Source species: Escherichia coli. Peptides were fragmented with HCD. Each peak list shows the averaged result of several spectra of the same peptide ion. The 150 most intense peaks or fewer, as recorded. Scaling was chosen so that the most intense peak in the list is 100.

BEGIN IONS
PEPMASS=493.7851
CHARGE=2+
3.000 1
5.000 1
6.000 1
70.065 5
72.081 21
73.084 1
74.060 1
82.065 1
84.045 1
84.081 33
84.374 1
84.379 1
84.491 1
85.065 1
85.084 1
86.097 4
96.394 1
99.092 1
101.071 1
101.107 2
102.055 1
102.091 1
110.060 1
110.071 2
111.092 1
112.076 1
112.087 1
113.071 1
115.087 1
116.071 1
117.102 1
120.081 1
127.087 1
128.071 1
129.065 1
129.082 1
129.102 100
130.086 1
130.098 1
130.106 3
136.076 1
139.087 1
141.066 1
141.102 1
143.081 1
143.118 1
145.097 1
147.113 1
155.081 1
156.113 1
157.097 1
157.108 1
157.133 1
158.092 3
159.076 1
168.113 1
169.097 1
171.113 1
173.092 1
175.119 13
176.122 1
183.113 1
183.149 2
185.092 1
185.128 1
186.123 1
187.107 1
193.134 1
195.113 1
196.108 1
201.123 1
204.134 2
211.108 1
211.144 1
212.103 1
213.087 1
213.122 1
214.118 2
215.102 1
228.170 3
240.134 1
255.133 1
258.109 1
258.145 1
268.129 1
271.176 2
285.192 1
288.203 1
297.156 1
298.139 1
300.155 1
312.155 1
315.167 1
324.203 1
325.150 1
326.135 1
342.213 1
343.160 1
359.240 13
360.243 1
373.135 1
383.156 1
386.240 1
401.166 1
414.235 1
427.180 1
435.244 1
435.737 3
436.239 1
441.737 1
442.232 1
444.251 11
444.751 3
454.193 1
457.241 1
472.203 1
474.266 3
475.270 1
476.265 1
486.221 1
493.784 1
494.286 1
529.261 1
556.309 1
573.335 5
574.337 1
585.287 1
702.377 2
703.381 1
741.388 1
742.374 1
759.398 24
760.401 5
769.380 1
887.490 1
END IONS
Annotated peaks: 175.12 y1, 288.20 y2, 359.24 y3, 474.27 y4, 573.34 y5, 702.38 y6, 759.40 y7, 887.49 y8, 444.25 y8^2, 228.17 b2, 285.19 b3, 414.24 b4, 157.11 y1-18, 158.09 y1-17, 271.18 y2-17, 342.21 y3-17, 457.24 y4-17, 556.31 y5-17, 741.39 y7-18, 742.37 y7-17, 435.24 y8-18^2, 435.74 y8-17^2, 211.14 b2-17, 386.24 a4, 493.78 prec^2, 157.13 int(AL-28), 185.13 int(AL), 186.12 int(KG), 187.11 int(VD-28), 215.10 int(VD), 297.16 int(KGE-18), 300.16 int(DAL), 315.17 int(KGE), 401.17 int(GEVD), 72.08 immonium V, 84.05 immonium E-18, 84.08 immonium K-17, 86.10 immonium L/I, 101.11 immonium K, 102.06 immonium E, 112.09 immonium R-17, 73.08 immonium V isotope, 176.12 y1 isotope, 360.24 y3 isotope, 436.24 y8-17^2 isotope, 444.75 y8^2 isotope, 475.27 y4 isotope, 494.29 prec^2 isotope, 574.34 y5 isotope, 703.38 y6 isotope, 760.40 y7 isotope
Call: VKGEVDALR
Estimated confidence: 0.99
PTMs: none
Theoretical neutral mass: 985.5556 Da
Taxon: Escherichia coli